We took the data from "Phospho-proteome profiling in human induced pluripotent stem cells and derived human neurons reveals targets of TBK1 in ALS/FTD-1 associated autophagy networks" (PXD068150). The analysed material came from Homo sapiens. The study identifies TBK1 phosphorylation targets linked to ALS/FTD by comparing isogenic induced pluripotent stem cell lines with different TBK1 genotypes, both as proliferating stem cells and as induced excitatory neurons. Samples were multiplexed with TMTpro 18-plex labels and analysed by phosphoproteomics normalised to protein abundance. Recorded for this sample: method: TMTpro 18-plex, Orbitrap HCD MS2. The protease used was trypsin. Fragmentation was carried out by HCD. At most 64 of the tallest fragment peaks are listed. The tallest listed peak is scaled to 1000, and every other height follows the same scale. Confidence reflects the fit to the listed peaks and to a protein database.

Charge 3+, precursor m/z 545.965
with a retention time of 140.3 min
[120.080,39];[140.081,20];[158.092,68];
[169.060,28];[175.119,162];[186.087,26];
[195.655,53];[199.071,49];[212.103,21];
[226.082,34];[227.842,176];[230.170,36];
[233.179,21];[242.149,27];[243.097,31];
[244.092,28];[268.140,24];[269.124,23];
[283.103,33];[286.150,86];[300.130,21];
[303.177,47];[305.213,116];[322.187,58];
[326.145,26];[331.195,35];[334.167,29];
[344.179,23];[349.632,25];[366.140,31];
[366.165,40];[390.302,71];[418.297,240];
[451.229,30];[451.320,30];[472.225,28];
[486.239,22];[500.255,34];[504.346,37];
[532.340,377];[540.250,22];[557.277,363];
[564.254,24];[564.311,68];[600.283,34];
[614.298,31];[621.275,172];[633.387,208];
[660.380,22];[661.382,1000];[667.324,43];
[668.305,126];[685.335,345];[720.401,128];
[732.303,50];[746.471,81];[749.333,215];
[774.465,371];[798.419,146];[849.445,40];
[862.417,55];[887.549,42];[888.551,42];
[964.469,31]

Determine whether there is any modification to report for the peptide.
Yes, the peptide carries a TMTpro tag on the N-terminus and oxidation on M9.

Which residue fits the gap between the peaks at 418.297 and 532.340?
The interval measures 114.043 and matches asparagine (N), residue mass 114.043.

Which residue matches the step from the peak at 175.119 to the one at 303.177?
The distance between the peaks is 128.058, which fits the residue mass of glutamine (Q), 128.059.

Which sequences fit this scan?
(+304.21)-INELIQGNM(+15.99)QR
Probability correct: 99%

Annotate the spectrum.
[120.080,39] ?;[140.081,20] ?;[158.092,68] y1-NH3;
[169.060,28] ?;[175.119,162] y1;[186.087,26] internal QG;
[195.655,53] ?;[199.071,49] ?;[212.103,21] ?;
[226.082,34] internal NE-H2O;[227.842,176] ?;[230.170,36] ?;
[233.179,21] ?;[242.149,27] internal IQ;[243.097,31] ?;
[244.092,28] internal NE;[268.140,24] ?;[269.124,23] ?;
[283.103,33] ?;[286.150,86] y2-NH3;[300.130,21] internal QGN;
[303.177,47] y2;[305.213,116] intact tag;[322.187,58] ?;
[326.145,26] ?;[331.195,35] ?;[334.167,29] ?;
[344.179,23] ?;[349.632,25] ?;[366.140,31] ?;
[366.165,40] ?;[390.302,71] a1;[418.297,240] b1;
[451.229,30] ?;[451.320,30] ?;[472.225,28] ?;
[486.239,22] ?;[500.255,34] y4-CH4SO;[504.346,37] a2;
[532.340,377] b2;[540.250,22] ?;[557.277,363] y5-CH4SO;
[564.254,24] y4;[564.311,68] ?;[600.283,34] ?;
[614.298,31] ?;[621.275,172] y5;[633.387,208] a3;
[660.380,22] ?;[661.382,1000] b3;[667.324,43] ?;
[668.305,126] ?;[685.335,345] y6-CH4SO;[720.401,128] ?;
[732.303,50] y6-NH3;[746.471,81] a4;[749.333,215] y6;
[774.465,371] b4;[798.419,146] y7-CH4SO;[849.445,40] ?;
[862.417,55] y7;[887.549,42] b5;[888.551,42] b5 13C;
[964.469,31] ?

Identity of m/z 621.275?
The m/z 621.275 peak is y5, meaning the last 5 residues (GNMQR), charge 1+.

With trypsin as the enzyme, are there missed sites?
No.